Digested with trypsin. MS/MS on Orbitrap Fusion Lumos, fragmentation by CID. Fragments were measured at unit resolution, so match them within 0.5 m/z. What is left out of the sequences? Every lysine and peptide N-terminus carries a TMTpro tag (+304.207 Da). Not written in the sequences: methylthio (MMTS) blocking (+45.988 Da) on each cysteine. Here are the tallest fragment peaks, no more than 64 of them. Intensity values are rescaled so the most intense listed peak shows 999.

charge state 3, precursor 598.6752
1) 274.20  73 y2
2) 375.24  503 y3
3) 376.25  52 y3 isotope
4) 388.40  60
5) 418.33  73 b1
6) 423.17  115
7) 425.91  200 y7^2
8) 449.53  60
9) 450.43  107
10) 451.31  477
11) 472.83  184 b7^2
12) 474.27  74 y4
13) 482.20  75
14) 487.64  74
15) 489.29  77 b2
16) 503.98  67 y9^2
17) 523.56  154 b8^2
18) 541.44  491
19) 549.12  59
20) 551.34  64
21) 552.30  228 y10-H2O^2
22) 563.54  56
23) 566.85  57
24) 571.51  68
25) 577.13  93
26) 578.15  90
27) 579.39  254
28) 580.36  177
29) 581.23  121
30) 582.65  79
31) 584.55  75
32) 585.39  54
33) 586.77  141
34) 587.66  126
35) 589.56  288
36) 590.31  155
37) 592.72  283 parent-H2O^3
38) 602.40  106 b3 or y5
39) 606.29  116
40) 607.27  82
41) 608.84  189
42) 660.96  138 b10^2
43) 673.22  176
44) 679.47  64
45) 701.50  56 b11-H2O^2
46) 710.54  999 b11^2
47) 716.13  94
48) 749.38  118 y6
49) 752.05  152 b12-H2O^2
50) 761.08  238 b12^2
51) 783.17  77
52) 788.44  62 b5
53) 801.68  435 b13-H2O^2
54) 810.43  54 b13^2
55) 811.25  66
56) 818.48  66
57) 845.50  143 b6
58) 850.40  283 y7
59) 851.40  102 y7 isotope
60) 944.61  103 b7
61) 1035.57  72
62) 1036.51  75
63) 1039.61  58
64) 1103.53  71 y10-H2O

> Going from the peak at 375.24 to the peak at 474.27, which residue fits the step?
Here the gap is 99.03, a match for valine (V) with its residue mass of 99.07.

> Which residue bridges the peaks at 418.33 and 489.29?
For a gap of 70.96, the match is alanine (A), with residue mass 71.04.

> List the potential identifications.
LALADGVTM[Oxidation]QVTVR
How sure: confident

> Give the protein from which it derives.
Coatomer subunit gamma-2 (COPG2, Q9UBF2), residues 843 to 856.

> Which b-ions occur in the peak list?
b1, b2, b5, b6, b7, b8, b10, b11, b12 and b13.